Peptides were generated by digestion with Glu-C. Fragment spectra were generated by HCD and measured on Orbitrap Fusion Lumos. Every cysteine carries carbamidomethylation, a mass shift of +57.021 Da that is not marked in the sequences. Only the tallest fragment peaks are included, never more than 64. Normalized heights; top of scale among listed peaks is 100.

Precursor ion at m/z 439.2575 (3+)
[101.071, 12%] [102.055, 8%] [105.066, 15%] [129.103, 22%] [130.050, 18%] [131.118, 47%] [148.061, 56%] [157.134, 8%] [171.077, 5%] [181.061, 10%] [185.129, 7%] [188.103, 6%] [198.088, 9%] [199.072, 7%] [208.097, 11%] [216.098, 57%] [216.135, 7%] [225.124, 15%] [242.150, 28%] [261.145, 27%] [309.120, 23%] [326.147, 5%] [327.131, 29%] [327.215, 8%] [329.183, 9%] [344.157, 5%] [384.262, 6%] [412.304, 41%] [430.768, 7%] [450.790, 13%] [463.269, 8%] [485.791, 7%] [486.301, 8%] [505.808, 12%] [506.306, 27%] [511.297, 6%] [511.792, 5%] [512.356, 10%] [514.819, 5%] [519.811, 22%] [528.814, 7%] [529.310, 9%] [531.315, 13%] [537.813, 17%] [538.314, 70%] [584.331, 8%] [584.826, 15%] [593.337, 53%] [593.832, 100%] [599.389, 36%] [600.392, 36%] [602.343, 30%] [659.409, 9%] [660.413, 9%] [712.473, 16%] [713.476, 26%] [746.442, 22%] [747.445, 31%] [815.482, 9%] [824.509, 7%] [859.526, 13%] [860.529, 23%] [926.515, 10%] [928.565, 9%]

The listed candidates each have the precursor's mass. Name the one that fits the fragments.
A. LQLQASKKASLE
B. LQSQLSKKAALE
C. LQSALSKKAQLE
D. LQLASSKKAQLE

The peptide is LQSQLSKKAALE (B).

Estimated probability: 99%
Matched peaks:
148.061 → y1
261.145 → y2
531.315 → y5
659.409 → y6
746.442 → y7
859.526 → y8
537.813 → y10^2+
242.150 → b2
329.183 → b3
130.050 → y1-H2O
225.124 → b2-NH3
326.147 → QSQ-H2O internal
344.157 → QSQ internal
384.262 → KAAL internal
101.071 → Imm-Q
102.055 → Imm-E